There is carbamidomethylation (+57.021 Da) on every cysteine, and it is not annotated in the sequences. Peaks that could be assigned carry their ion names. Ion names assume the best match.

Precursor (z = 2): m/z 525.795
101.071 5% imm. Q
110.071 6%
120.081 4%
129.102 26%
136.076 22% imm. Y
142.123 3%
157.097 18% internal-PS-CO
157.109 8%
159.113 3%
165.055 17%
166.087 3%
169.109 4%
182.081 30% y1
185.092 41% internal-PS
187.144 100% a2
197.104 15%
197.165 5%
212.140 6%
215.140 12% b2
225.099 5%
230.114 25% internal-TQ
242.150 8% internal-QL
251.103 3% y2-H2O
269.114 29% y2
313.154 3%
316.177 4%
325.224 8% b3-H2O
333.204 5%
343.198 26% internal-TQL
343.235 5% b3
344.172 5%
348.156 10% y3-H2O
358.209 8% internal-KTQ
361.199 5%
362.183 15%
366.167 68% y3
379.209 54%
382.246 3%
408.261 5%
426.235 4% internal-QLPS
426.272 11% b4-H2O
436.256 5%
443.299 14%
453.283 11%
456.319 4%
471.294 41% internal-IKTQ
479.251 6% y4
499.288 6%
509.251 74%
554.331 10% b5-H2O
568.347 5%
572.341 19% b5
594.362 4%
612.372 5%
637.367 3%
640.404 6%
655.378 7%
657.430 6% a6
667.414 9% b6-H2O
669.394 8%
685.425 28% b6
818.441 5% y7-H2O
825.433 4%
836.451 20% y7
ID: TIKTQLPSY
Match probability: 99%
Runners-up: none
Formula: C48H79N11O15
Calculated monoisotopic mass: 1049.5757 Da
Cleavages seen: 6 of 8
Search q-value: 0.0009
Measured neutral mass: 1049.575 Da

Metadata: Species: Caenorhabditis elegans. Digest: chymotrypsin.